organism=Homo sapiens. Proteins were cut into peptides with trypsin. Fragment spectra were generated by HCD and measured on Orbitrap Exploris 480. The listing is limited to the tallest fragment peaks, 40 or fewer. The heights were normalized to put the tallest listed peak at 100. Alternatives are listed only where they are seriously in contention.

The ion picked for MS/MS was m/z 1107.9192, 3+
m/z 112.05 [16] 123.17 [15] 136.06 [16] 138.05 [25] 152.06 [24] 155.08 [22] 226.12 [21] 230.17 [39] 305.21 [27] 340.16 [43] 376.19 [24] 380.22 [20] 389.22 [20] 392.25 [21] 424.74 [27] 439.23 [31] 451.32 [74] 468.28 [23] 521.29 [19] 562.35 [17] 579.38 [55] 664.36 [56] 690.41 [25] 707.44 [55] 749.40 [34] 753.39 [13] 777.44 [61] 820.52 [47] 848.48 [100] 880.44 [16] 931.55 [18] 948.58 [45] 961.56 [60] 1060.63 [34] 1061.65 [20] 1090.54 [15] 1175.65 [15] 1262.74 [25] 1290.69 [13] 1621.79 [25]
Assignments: 155.08 is int PG | 226.12 is int PGA | 305.21 is intact tag | 340.16 is int PGAN | 392.25 is b1 | 439.23 is int PGANV | 451.32 is y1 | 562.35 is y2-NH3 | 579.38 is y2 | 664.36 is b4 | 690.41 is y3-NH3 | 707.44 is y3 | 777.44 is b5 | 820.52 is y4 | 848.48 is b6 | 931.55 is y5-NH3 | 948.58 is y5 | 961.56 is b7 | 1060.63 is b8 | 1175.65 is b9 | 1262.74 is y8 | 1290.69 is b10 | 1621.79 is b13
ID: (+304.21)-SNGTIALVDDSEDPGANVSNIQLQQK(+304.21)
Estimated confidence: 99%
Mods: a TMTpro tag on the N-terminus and a TMTpro tag on K26; Theoretical neutral mass: 3320.7345 Da; Mass error: +0.4 ppm; Explained intensity: 71%; Organism: Homo sapiens; Observed mass: 3320.736 Da